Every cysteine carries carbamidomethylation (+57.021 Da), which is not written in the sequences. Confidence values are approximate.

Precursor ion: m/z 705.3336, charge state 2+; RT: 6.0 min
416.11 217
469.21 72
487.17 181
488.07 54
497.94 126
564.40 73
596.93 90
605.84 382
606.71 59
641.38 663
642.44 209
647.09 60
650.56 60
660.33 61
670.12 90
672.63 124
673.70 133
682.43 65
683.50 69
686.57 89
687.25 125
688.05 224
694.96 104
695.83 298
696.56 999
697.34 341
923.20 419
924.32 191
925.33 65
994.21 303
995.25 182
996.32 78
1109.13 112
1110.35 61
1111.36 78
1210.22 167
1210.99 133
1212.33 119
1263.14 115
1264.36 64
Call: AKTDAPMMECKK (0.99)
Mods: only the fixed ones | Calculated monoisotopic mass: 1408.6513 Da | Mass error: +1.0 ppm | Matched intensity: 53% | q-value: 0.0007 | Source protein: Elongation factor Ts (tsf, B2UB07) | Residues: 14-25 | Precursor neutral mass: 1408.653 Da
What each peak is:
416.11 217 b4
469.21 72 b5-H2O
487.17 181 b5
488.07 54 b5 M+1
497.94 126 y8 2+
564.40 73 unassigned
596.93 90 unassigned
605.84 382 y10 2+
606.71 59 unassigned
641.38 663 unassigned
642.44 209 unassigned
647.09 60 unassigned
650.56 60 unassigned
660.33 61 unassigned
670.12 90 y11 2+
672.63 124 unassigned
673.70 133 unassigned
682.43 65 unassigned
683.50 69 unassigned
686.57 89 unassigned
687.25 125 unassigned
688.05 224 unassigned
694.96 104 y5
695.83 298 unassigned
696.56 999 prec-H2O 2+
697.34 341 unassigned
923.20 419 y7
924.32 191 y7 M+1
925.33 65 unassigned
994.21 303 y8
995.25 182 y8 M+1
996.32 78 unassigned
1109.13 112 y9
1110.35 61 unassigned
1111.36 78 unassigned
1210.22 167 y10
1210.99 133 unassigned
1212.33 119 unassigned
1263.14 115 b11
1264.36 64 unassigned

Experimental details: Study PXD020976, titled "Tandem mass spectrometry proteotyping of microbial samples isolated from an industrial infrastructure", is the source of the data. Proteins were proteolysed with trypsin. The instrument in this experiment was LTQ Orbitrap. The fragment scans are low resolution (about ±0.5 m/z).